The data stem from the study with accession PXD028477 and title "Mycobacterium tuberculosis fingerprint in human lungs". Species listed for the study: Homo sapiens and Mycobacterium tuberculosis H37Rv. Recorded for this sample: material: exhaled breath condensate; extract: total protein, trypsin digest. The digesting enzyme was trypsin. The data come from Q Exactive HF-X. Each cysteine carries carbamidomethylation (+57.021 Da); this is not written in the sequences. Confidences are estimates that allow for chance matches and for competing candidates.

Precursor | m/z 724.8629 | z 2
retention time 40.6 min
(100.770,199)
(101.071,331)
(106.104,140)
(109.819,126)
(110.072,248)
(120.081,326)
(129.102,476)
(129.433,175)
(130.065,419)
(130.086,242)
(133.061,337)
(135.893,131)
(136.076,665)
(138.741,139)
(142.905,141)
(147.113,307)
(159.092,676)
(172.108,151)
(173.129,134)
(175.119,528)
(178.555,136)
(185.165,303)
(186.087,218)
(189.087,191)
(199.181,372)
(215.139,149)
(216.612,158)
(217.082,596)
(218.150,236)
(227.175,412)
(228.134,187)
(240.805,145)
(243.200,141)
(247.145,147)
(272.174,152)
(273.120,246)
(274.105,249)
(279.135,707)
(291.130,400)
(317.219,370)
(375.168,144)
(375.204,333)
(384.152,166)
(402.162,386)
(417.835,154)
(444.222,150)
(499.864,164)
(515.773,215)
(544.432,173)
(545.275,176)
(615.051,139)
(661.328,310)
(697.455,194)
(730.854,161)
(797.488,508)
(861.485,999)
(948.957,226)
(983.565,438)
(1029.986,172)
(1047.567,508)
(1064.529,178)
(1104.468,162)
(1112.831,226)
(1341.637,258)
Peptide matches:
* TDGQWGGAM(ox)LVVAK, probability 99%
Modified residues: oxidation on M9 | Chemical formula: C63H101N17O20S | Intensity explained: 40% | Bonds covered: 7 of 13 | From protein: Possible secreted protein (Rv0398c, P95206) | Neutral mass: 1447.711 Da | Order taken from the database: T1-D2, G6-V11
Fragment annotation:
(100.770,199) none
(101.071,331) Imm-Q
(106.104,140) none
(109.819,126) none
(110.072,248) none
(120.081,326) none
(129.102,476) y1-H2O
(129.433,175) none
(130.065,419) none
(130.086,242) y1-NH3
(133.061,337) none
(135.893,131) none
(136.076,665) none
(138.741,139) none
(142.905,141) none
(147.113,307) y1
(159.092,676) Imm-W
(172.108,151) none
(173.129,134) none
(175.119,528) none
(178.555,136) none
(185.165,303) none
(186.087,218) internal GGA
(189.087,191) a2
(199.181,372) none
(215.139,149) none
(216.612,158) none
(217.082,596) b2
(218.150,236) y2
(227.175,412) none
(228.134,187) none
(240.805,145) none
(243.200,141) none
(247.145,147) none
(272.174,152) none
(273.120,246) none
(274.105,249) b3
(279.135,707) none
(291.130,400) none
(317.219,370) y3
(375.168,144) none
(375.204,333) none
(384.152,166) b4-H2O
(402.162,386) b4
(417.835,154) none
(444.222,150) none
(499.864,164) none
(515.773,215) y10-NH3++
(544.432,173) none
(545.275,176) none
(615.051,139) none
(661.328,310) none
(697.455,194) none
(730.854,161) none
(797.488,508) y9-CH4SO
(861.485,999) y9
(948.957,226) none
(983.565,438) y10-CH4SO
(1029.986,172) none
(1047.567,508) y10
(1064.529,178) none
(1104.468,162) none
(1112.831,226) none
(1341.637,258) none